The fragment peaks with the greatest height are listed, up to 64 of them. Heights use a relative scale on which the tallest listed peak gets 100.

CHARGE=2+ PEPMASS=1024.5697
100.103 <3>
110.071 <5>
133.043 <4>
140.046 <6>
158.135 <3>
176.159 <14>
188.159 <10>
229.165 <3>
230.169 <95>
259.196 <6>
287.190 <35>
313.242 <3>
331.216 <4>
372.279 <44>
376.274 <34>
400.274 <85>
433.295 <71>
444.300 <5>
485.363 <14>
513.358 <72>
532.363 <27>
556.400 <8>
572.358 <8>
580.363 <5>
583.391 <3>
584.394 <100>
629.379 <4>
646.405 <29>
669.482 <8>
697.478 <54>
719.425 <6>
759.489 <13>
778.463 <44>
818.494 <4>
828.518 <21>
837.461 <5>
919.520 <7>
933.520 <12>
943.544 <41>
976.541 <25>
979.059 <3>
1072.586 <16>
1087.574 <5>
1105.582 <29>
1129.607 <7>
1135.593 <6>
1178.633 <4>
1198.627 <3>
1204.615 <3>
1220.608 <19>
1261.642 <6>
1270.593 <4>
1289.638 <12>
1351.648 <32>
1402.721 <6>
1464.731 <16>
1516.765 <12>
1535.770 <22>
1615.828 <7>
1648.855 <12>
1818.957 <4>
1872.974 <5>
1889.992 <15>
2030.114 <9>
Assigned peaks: 376.274 -> y1 +K[TMT6plex]; 433.295 -> y2 +G; 532.363 -> y3 +V; 646.405 -> y4 +N; 759.489 -> y5 +L; 919.520 -> y6 +C[Carbamidomethyl]; 976.541 -> y7 +G; 1105.582 -> y8 +E; 1220.608 -> y9 +D; 1351.648 -> y10 +M; 1464.731 -> y11 +I; 1535.770 -> y12 +A; 1648.855 -> y13 +I; 287.190 -> b1 +[TMT6plex]-G; 400.274 -> b2 +I; 513.358 -> b3 +I; 584.394 -> b4 +A; 697.478 -> b5 +I; 828.518 -> b6 +M; 943.544 -> b7 +D; 1072.586 -> b8 +E; 1129.607 -> b9 +G; 1289.638 -> b10 +C[Carbamidomethyl]; 1402.721 -> b11 +L; 1516.765 -> b12 +N; 1615.828 -> b13 +V; 629.379 -> y4-NH3; 1087.574 -> y8-H2O; 259.196 -> a1; 372.279 -> a2; 485.363 -> a3; 556.400 -> a4; 669.482 -> a5; 1261.642 -> a10; 133.043 -> imm. C(cam); 230.169 -> intact tag
Proposed sequence: [TMT6plex]-GIIAIMDEGC[Carbamidomethyl]LNVGK[TMT6plex], probability 99%
PTMs: a TMT 6/10/11-plex tag on the N-terminus, carbamidomethylation on C10 and a TMT 6/10/11-plex tag on K15 | Chemical formula: C83[13C]8H156N20[15N]2O26S2 | Matched intensity: 83% | Cleavages seen: 14 of 14 | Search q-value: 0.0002 | Observed mass: 2047.125 Da

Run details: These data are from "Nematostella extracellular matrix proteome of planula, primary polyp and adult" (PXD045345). This sample is of Nematostella vectensis origin. Experimental condition: material: decellularized mesoglea (extracellular matrix). Proteins were digested with trypsin. Mass spectrometer: Q Exactive.